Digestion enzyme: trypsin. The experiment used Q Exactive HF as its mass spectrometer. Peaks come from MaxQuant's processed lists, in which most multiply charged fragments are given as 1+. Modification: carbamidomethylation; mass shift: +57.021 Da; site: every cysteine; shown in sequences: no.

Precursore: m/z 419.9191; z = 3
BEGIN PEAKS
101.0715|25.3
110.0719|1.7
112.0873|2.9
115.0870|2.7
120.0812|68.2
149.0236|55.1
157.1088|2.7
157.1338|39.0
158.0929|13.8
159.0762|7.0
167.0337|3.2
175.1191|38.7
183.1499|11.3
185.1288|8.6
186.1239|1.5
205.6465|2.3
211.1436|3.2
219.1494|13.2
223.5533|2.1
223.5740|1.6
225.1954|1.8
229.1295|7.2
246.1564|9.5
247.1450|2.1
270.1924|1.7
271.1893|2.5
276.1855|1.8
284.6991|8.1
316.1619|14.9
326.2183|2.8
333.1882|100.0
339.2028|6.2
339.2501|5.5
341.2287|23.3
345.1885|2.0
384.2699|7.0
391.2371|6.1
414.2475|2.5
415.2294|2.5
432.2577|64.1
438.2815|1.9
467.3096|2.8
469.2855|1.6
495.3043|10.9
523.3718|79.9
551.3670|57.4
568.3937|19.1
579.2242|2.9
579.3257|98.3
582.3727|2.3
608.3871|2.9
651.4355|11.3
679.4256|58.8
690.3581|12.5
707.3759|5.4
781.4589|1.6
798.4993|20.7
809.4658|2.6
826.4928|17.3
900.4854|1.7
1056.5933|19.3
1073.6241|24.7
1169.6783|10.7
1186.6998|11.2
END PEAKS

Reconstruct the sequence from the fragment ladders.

The 3+ precursor at m/z 419.9191 corresponds to a neutral mass of 1256.735 Da.

y ladder from the C-terminus, baseline water + proton = 19.018:
y1 175.1191: +156.1013 = R
y2 246.1564: +71.0373 = A
y3 333.1882: +87.0318 = S
y4 432.2577: +99.0695 = V
y5 579.3257: +147.0680 = F
y6 707.3759: +128.0502 = Q
y ion 1073.6241: +366.2482 = a gap of unknown composition
y ion 1186.6998: +113.0757 = L/I
From the final y ion to the whole peptide (MH+): 71.04 = A

Reading from the N-terminal end, the b series starts at a proton (1.007):
b2 185.1288: +184.1215 = tentatively A + L/I, order unknown
b3 341.2287: +156.0999 = R
b4 438.2815: +97.0528 = P
b5 551.3670: +113.0855 = L/I
b6 679.4256: +128.0586 = Q
b7 826.4928: +147.0672 = F

With a calculated mass of 1256.735 Da, ALRPLQFVSAR is the matched peptide. Note that the steps do not separate L from I.

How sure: 99%
Ions assigned: 175.1191 [y1]; 246.1564 [y2]; 333.1882 [y3]; 432.2577 [y4]; 579.3257 [y5]; 707.3759 [y6]; 1073.6241 [y9]; 1186.6998 [y10]; 185.1288 [b2]; 341.2287 [b3]; 438.2815 [b4]; 551.3670 [b5]; 276.1855 [b5(2+)]; 679.4256 [b6]; 826.4928 [b7]; 157.1088 [y1-H2O]; 158.0929 [y1-NH3]; 229.1295 [y2-NH3]; 316.1619 [y3-NH3]; 415.2294 [y4-NH3]; 690.3581 [y6-NH3]; 345.1885 [y6-H2O(2+)]; 900.4854 [y8-NH3]; 1056.5933 [y9-NH3]; 1169.6783 [y10-NH3]; 809.4658 [b7-NH3]; 157.1338 [a2]; 523.3718 [a5]; 651.4355 [a6]; 798.4993 [a7]; 414.2475 [p-NH3(3+)]; 159.0762 [SA internal]; 183.1499 [PL-CO internal]; 211.1436 [PL internal]; 219.1494 [FV-CO internal]; 247.1450 [FV internal]; 270.1924 [LR internal]; 339.2028 [PLQ internal]; 495.3043 [RPLQ internal]; 101.0715 [imm(Q)]; 112.0873 [imm(R-NH3)]; 120.0812 [imm(F)]